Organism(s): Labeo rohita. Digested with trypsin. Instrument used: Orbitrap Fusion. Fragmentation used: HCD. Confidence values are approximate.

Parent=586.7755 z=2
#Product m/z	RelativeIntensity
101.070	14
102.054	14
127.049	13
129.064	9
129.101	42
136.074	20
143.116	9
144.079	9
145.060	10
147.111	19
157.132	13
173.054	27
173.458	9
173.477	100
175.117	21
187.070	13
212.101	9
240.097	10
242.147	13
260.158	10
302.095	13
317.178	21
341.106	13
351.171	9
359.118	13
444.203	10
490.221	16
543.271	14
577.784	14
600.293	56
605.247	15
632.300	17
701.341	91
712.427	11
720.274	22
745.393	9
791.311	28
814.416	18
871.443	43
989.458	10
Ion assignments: y1 = 147.111, y2 = 260.158, y3 = 317.178, y5 = 543.271, y6 = 600.293, y7 = 701.341, y7++ = 351.171, y8 = 814.416, y9 = 871.443, b2 = 173.054, b3 = 302.095, b4 = 359.118, y1-H2O = 129.101, y2-H2O = 242.147, b4-H2O = 341.106, a2 = 145.060, int(EG) = 187.070, E immonium = 102.054
Plausible peptides:
1. GDEGLTGPEGP[Oxidation]K, probability 90%
Molecular formula: C48H77N13O21; Explained intensity: 53%; Bonds covered: 9 of 11; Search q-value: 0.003; Source protein: Tryptophan 2,3-dioxygenase (TDO2, A0A498NRY6); Residues: 746-757; Neutral mass: 1171.536 Da; Order taken from the database: G1-D2, P8-E9